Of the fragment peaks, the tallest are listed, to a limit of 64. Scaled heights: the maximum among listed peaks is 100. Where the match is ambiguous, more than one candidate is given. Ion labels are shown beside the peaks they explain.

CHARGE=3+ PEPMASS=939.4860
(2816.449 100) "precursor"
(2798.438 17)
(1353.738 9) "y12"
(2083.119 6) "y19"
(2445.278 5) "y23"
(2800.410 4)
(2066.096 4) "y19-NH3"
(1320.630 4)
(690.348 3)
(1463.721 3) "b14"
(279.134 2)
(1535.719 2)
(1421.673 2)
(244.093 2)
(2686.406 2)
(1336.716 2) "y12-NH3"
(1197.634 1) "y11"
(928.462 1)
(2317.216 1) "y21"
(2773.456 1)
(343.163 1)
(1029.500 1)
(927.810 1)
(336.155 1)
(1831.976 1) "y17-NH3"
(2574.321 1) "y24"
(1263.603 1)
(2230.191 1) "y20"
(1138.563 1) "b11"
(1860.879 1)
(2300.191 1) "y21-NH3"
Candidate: ELEGASFPHGLPLDRPRPETLSGQGR (confidence 90%)
Modified residues: none
Molecular formula: C122H194N38O39
Calculated monoisotopic mass: 2815.4365 Da
Share of listed intensity explained: 74%
Cleavages seen: 8 of 25
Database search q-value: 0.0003
Neutral mass: 2815.436 Da

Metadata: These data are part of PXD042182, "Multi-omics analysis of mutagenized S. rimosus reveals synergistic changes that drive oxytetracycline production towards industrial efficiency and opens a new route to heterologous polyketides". The material is from Streptomyces rimosus subsp. rimosus. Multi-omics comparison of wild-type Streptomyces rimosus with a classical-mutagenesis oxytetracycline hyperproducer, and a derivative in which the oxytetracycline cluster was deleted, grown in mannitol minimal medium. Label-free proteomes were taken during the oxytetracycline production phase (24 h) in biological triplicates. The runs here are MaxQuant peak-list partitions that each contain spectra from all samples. Experimental condition: material: cells. The protein sample was treated with trypsin for digestion. Run on Q Exactive HF. Charge deconvolution was applied to those fragments whose charge was readable.